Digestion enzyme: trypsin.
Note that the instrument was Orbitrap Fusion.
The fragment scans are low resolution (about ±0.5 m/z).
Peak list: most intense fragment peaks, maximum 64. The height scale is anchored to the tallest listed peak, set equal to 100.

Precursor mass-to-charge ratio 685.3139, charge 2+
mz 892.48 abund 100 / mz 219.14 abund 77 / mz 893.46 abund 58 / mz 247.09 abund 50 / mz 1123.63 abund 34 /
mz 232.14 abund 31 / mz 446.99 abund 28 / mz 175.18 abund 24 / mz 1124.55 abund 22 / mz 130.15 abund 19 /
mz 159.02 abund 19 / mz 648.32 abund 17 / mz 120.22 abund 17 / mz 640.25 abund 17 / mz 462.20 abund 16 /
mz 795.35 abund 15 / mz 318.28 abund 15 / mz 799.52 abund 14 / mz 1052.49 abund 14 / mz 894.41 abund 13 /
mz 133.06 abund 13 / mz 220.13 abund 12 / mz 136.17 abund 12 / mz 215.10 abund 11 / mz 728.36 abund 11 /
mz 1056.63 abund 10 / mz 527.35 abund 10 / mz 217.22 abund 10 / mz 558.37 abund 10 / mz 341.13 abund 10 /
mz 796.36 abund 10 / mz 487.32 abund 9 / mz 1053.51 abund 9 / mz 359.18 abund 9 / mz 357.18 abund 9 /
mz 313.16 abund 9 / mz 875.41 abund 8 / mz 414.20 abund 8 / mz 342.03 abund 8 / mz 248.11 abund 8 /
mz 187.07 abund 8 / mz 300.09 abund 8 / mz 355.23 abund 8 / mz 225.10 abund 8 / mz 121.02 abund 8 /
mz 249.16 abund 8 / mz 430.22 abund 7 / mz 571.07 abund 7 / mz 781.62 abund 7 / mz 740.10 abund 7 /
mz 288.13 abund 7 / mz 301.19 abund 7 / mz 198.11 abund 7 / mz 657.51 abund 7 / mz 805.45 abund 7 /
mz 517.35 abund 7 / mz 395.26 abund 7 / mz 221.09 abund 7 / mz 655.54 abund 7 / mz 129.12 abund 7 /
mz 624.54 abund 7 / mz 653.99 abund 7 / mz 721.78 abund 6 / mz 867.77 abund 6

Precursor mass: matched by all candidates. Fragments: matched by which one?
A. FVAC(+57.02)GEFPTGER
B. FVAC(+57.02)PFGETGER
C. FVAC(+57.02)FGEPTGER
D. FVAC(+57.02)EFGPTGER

Final answer: B, FVAC(+57.02)PFGETGER.

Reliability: near certain, 98%
Annotated peaks:
175.18  y1
462.20  y4
648.32  y6
795.35  y7
892.48  y8
446.99  y8^2
1052.49  y9
1123.63  y10
247.09  b2
318.28  b3
875.41  y8-NH3
300.09  b3-H2O
219.14  a2
796.36  y7 iso1
893.46  y8 iso1
1053.51  y9 iso1
1124.55  y10 iso1